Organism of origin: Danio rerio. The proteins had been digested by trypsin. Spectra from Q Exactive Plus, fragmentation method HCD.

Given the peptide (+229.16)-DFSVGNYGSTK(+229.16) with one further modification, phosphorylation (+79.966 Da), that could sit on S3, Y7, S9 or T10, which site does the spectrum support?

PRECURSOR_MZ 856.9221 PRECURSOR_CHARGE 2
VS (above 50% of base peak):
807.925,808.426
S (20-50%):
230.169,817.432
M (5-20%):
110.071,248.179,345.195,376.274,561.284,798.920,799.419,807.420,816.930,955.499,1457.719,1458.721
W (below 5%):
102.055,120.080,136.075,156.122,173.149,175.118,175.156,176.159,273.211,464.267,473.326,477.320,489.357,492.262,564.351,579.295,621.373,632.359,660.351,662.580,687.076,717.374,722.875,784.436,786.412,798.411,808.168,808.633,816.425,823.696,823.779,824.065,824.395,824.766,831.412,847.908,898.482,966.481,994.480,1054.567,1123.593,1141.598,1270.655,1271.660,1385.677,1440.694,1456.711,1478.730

S3 is the modified position, so the peptide reads (+229.16)-DFS(+79.97)VGNYGSTK(+229.16). The site that agrees with y5 at 784.436, y7 at 955.499 and y8 at 1054.567 is S3 and not Y7. Compatible with y4 at 621.373, y5 at 784.436 and y7 at 955.499: S3. Not compatible: S9. Ion(s) y4 at 621.373, y5 at 784.436 and y7 at 955.499: match for S3, no match for T10.

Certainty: 0.99
What each peak is:
120.080 F immonium
136.075 Y immonium
230.169 cleaved tag
345.195 b1
376.274 y1
464.267 a2
477.320 y2
492.262 b2
561.284 b3-H3PO4
564.351 y3
621.373 y4
660.351 b4-H3PO4
717.374 b5-H3PO4
784.436 y5
807.925 precursor-H3PO4²⁺
808.426 precursor-H3PO4²⁺ M+1
831.412 b6-H3PO4
847.908 precursor-H2O²⁺
898.482 y6
955.499 y7
994.480 b7-H3PO4
1054.567 y8
1123.593 y9-H3PO4
1270.655 y10-H3PO4
1271.660 y10-H3PO4 M+1